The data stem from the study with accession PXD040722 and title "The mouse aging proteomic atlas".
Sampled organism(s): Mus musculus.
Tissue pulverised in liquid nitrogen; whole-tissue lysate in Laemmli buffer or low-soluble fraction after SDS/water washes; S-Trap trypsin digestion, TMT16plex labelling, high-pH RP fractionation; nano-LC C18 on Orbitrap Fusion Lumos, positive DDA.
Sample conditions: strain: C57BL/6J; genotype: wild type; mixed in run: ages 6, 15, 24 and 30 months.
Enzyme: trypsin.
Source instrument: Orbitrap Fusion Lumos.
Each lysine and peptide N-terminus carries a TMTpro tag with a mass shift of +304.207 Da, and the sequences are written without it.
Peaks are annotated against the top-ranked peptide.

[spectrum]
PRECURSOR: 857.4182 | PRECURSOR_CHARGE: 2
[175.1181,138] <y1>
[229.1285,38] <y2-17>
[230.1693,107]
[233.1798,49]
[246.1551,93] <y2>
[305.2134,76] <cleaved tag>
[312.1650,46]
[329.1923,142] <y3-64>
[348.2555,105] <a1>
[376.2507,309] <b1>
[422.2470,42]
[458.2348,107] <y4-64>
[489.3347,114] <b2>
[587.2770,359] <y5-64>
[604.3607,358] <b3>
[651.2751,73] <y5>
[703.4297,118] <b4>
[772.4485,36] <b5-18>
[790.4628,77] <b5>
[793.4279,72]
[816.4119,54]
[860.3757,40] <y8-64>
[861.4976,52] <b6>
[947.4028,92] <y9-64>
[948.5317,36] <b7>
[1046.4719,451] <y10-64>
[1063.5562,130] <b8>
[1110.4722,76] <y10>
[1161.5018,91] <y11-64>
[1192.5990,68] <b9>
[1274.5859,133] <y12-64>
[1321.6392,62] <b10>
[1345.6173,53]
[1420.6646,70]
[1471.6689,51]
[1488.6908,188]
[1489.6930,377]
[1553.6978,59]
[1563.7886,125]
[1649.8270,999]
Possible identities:
#1 ALDVSASDEEM(ox)AR (99%)
PTMs: oxidation on M11
Monoisotopic mass: 1712.8212 Da
Precursor mass error: +0.4 ppm
Explained intensity: 60%
Bonds covered: 12 of 12
From protein: Acylamino-acid-releasing enzyme (Apeh, Q8R146)
Residues the ladder does not order: none